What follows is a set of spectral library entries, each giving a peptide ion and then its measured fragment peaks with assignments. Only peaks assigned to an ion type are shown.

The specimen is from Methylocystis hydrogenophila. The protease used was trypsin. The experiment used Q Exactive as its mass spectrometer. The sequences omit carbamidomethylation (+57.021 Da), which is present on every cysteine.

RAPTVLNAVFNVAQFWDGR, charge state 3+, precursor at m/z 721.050
158.092 = 0.084 [y1-NH3]
159.092 = 0.079 [Imm-W]
171.113 = 0.237 [AV internal]
173.128 = 0.069 [TV-CO internal]
175.120 = 0.244 [y1]
201.124 = 0.078 [TV internal]
228.133 = 0.243 [LN internal]
232.141 = 0.911 [y2]
262.119 = 0.311 [FN internal]
319.704 = 0.068 [b6²⁺]
347.168 = 0.422 [y3]
361.187 = 0.082 [VFN internal]
376.724 = 0.355 [b7²⁺]
412.243 = 0.685 [b8²⁺]
461.777 = 0.278 [b9²⁺]
525.314 = 0.390 [b5]
533.245 = 0.395 [y4]
592.332 = 0.078 [b11²⁺]
638.399 = 0.211 [b6]
641.868 = 0.232 [b12²⁺]
680.317 = 0.415 [y5]
752.445 = 0.288 [b7]
791.354 = 0.066 [y6-NH3]
795.480 = 0.190 [a8]
808.374 = 0.365 [y6]
823.480 = 0.819 [b8]
879.408 = 1.000 [y7]
894.558 = 0.247 [a9]
922.545 = 0.711 [b9]
978.475 = 0.274 [y8]
1069.608 = 0.149 [b10]
1092.514 = 0.341 [y9]
1183.671 = 0.289 [b11]
1239.586 = 0.441 [y10]
1282.737 = 0.069 [b12]
Confidence: secure